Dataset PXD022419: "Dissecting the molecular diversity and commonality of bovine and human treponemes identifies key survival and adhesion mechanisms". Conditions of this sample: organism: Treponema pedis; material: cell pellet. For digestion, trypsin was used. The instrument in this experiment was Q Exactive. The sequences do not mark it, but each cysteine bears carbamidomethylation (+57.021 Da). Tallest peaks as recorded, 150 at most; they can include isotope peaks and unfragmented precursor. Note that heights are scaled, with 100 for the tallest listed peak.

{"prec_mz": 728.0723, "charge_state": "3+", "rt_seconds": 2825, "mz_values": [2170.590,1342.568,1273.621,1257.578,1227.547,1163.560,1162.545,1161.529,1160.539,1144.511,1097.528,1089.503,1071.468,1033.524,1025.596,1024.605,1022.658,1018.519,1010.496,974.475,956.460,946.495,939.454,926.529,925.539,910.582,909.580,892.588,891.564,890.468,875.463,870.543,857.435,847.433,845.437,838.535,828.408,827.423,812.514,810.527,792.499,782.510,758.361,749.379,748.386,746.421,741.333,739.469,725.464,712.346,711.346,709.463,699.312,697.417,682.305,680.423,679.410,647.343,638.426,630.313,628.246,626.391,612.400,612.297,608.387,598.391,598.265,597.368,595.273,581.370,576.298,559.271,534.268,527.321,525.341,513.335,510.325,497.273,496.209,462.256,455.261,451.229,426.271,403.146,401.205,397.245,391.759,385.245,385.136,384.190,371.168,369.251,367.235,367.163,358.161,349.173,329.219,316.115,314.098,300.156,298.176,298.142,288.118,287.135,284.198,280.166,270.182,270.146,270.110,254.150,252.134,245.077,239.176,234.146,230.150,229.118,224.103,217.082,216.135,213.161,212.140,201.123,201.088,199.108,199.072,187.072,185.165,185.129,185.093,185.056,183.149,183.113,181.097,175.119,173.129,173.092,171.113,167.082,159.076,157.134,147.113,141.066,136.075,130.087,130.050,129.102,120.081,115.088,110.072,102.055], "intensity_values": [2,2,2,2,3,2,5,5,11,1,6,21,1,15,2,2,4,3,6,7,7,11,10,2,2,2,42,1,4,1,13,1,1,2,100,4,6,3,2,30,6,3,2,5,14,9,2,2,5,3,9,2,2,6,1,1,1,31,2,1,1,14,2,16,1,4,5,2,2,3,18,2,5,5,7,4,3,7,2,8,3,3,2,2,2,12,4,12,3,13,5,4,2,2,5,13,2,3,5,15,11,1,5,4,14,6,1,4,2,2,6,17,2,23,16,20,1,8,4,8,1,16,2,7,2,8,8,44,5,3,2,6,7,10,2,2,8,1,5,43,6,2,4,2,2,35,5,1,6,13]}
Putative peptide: ALVTKPSIVLADEPTANLDSK
Match probability: 0.99
Not ruled out: none in contention
PTMs: none | Elemental formula: C96H164N24O33 | Monoisotopic mass: 2181.1893 Da | Precursor error: +2.7 ppm | Backbone bonds with an ion: 17 of 20 | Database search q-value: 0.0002 | Precursor neutral mass: 2181.195 Da
Peak assignments: 102.055 (imm E), 129.102 (y(1)-H2O), 130.087 (y(1)-NH3), 147.113 (y(1)), 157.134 (a(2)), 159.076 (internal-AD-CO), 167.082 (internal-PS-H2O), 171.113 (internal-PT-CO), 173.092 (internal-TA), 173.129 (internal-VT-CO), 181.097 (internal-PT-H2O), 183.113 (internal-VT-H2O), 185.093 (internal-PS), 185.129 (b(2)), 185.165 (internal-LV-CO), 187.072 (internal-AD), 199.108 (internal-PT), 201.123 (internal-VT), 212.140 (internal-TK-H2O), 213.161 (internal-LV), 216.135 (y(2)-H2O), 217.082 (internal-DE-CO), 230.150 (internal-TK), 234.146 (y(2)), 245.077 (internal-DE), 252.134 (internal-PTA-H2O), 270.146 (internal-PTA), 280.166 (internal-PSI-H2O), 284.198 (b(3)), 287.135 (internal-TAN), 298.176 (internal-PSI), 300.156 (internal-LAD), 316.115 (internal-ADE), 329.219 (internal-VTK), 349.173 (y(3)), 367.235 (b(4)-H2O), 384.190 (internal-PTAN), 385.245 (b(4)), 397.245 (b(8)-NH3(2+)), 426.271 (internal-VTKP), 462.256 (y(4)), 497.273 (internal-PTANL), 513.335 (b(5)), 559.271 (y(5)-NH3), 576.298 (y(5)), 581.370 (internal-PSIVLA), 612.297 (internal-PTANLD), 630.313 (y(6)-NH3), 647.343 (y(6)), 679.410 (b(7)-H2O), 697.417 (b(7)), 748.386 (y(7)), 792.499 (b(8)-H2O), 827.423 (y(8)-H2O), 828.408 (y(8)-NH3), 845.437 (y(8)), 890.468 (y(17)-H2O(2+)), 891.564 (b(9)-H2O), 909.580 (b(9)), 910.582 (b(9) iso1), 956.460 (y(9)-H2O), 974.475 (y(9)), 1022.658 (b(10)), 1089.503 (y(10)), 1160.539 (y(11)), 1273.621 (y(12))
Looks chimeric with: LDESAEVIM[Oxidation]FER (2+, m/z 727.85): 175.119 (y(1)), 229.118 (b(2)), 358.161 (b(3)), 451.229 (y(3)), 598.265 (y(4)), 711.346 (y(5)), 1010.496 (y(8)), 1097.528 (y(9))